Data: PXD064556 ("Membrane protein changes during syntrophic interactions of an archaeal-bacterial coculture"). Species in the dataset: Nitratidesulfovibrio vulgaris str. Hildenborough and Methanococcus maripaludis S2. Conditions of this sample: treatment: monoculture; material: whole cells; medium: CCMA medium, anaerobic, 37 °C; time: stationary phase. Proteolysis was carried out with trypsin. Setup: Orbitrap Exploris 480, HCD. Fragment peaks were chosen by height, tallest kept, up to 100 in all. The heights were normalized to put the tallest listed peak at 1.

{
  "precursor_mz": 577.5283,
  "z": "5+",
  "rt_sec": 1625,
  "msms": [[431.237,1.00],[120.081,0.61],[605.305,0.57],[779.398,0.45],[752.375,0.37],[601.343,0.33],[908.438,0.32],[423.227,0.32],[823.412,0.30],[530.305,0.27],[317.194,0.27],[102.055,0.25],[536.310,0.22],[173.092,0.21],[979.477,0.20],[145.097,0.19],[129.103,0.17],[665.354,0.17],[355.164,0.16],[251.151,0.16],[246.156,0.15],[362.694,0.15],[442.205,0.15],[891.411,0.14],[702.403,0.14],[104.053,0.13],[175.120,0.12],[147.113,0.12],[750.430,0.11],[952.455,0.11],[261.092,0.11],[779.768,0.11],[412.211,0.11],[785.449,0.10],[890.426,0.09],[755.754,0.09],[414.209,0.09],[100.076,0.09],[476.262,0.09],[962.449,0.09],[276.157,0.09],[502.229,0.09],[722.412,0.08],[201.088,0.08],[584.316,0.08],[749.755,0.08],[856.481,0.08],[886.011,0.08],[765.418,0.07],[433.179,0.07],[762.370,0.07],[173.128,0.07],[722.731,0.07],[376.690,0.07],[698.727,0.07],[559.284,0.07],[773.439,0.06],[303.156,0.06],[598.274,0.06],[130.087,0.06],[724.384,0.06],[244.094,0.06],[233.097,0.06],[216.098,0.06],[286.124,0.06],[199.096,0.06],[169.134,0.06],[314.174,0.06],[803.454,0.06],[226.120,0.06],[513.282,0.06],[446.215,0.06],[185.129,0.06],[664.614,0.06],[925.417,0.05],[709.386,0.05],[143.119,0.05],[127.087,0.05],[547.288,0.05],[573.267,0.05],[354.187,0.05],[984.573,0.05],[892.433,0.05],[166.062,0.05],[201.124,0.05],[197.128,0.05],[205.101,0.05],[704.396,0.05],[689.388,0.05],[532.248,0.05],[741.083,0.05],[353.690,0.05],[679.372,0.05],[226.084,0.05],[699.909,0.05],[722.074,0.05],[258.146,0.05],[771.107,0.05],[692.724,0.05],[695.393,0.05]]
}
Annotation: 175.120 y1 +R; 246.156 y2 +A; 317.194 y3 +A; 431.237 y4 +N; 530.305 y5 +V; 601.343 y6 +A; 173.092 b2 +AT; 433.179 b4 +ME; 532.248 b5 +V; 765.418 b14++; 886.011 b16++ +KL; 785.449 b22+++; 856.481 b24+++ +VN; 414.209 y4-NH3; 513.282 y5-NH3; 584.316 y6-NH3; 286.124 b3-H2O; 145.097 a2; 102.055 E immonium; 104.053 M immonium
ID: ATMEVLDKETGKIIKLPVNTTAVNAAR (90%)
Modifications: none | Chemical formula: C125H219N35O40S | Precursor mass error: +5.3 ppm | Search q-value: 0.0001 | Protein match: S-adenosylmethionine synthase (mat, P0CW63) | Position in protein: 92-118 | Taxon: Methanococcus maripaludis | Precursor neutral mass: 2882.605 Da
Apparently also in the isolation window: IHPQEFAENEIFEK [z=3] - 147.113 y1; 251.151 b2; 276.157 y2; 423.227 y3; 476.262 b4; 536.310 y4; 605.305 b5; 665.354 y5; 752.375 b6; 779.398 y6; 823.412 b7; 908.438 y7; 952.455 b8; 979.477 y8